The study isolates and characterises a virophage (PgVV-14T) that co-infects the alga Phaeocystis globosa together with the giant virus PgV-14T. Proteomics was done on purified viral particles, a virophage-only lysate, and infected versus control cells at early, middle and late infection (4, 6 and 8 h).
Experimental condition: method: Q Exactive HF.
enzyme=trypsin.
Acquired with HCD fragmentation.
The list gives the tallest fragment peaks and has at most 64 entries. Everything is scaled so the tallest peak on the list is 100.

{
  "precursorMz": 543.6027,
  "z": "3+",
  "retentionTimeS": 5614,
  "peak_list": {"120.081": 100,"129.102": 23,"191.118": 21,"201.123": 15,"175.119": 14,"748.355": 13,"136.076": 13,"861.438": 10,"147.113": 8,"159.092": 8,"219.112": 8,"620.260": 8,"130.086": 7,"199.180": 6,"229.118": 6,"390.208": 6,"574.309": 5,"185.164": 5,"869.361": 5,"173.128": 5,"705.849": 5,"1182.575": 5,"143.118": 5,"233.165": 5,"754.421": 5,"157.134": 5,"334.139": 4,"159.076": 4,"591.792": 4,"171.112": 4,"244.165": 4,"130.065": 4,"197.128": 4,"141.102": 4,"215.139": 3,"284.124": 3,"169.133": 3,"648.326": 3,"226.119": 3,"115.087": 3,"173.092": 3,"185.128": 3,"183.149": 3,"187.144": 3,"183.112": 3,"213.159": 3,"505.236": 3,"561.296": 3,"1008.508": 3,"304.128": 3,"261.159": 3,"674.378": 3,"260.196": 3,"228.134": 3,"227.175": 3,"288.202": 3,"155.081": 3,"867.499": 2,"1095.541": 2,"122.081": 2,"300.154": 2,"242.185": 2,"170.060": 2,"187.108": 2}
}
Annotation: 120.08 -> imm. F, 173.13 -> internal-IS-CO, 175.12 -> y1, 183.11 -> internal-IS-H2O, 191.12 -> a2, 201.12 -> internal-IS, 219.11 -> b2, 229.12 -> internal-DI, 233.17 -> internal-FI-CO, 242.19 -> internal-IK, 261.16 -> internal-FI, 300.15 -> internal-ADI, 334.14 -> b3, 390.21 -> y3, 505.24 -> y4, 591.79 -> y10 2+, 620.26 -> y5, 648.33 -> y11 2+, 705.85 -> y12 2+, 748.36 -> y6, 861.44 -> y7, 1008.51 -> y8, 1095.54 -> y9, 1182.58 -> y10
Best candidate: FADISSFIKN(deam)DQSR, probability 99%
Elemental formula: C71H109N19O25
Calculated monoisotopic mass: 1627.7842 Da
Precursor error: +1.3 ppm
Share of listed intensity explained: 58%
Protein: 3-isopropylmalate dehydratase (PANT1444_LOCUS15464, A0A7S0F4C5)
Protein positions: 111-124
Order not fixed by the main ion series: F1-A2, Q12-S13